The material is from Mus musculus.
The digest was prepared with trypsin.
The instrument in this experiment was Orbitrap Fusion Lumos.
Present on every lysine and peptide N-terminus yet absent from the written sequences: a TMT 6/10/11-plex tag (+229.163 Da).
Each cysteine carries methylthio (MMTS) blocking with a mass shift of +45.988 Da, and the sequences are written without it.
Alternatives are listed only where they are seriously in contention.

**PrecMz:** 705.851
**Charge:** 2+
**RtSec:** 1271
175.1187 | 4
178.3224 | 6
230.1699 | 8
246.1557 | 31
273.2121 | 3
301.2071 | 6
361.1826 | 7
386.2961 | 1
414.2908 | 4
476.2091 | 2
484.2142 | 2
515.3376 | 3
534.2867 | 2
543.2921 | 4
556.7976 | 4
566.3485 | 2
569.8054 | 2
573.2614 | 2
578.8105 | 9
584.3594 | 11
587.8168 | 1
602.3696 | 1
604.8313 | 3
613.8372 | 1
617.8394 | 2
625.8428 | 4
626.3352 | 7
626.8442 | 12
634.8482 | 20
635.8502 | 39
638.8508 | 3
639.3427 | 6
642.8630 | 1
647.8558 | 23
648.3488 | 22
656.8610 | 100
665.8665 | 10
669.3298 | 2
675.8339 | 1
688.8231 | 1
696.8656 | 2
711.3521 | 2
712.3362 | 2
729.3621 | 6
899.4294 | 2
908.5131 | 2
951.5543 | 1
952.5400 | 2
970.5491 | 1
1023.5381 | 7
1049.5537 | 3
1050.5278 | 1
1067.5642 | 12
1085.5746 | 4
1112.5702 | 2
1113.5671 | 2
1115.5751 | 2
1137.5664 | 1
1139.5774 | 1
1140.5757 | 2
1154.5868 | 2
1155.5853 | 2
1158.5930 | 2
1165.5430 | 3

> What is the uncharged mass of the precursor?
1409.687 Da, found by subtracting 1.00728 from the m/z and multiplying the difference by 2.

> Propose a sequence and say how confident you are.
ALTS[+79.9663]PRDDAR
Posterior probability: 99%
Other candidates: -

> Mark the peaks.
  175.1187 y1
  230.1699 intact tag
  246.1557 y2
  273.2121 a1
  301.2071 b1
  361.1826 y3
  386.2961 a2
  414.2908 b2
  476.2091 y4
  484.2142 int PRDD
  515.3376 b3
  534.2867 b8-H3PO4^2
  569.8054 b9-H3PO4^2
  584.3594 b4-H3PO4
  656.8610 precursor-H3PO4^2
  711.3521 y6-H2O
  712.3362 y6-NH3
  729.3621 y6
  899.4294 y8-H3PO4
  952.5400 b7-H3PO4
  1067.5642 b8-H3PO4
  1165.5430 b8

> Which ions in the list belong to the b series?
b1, b2, b3 and b8.

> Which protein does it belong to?
Plectin (Plec, Q9QXS1), residues 3314 to 3323.

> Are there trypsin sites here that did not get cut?
The peptide has 1, after R6.

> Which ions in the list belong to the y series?
y1, y2, y3, y4 and y6.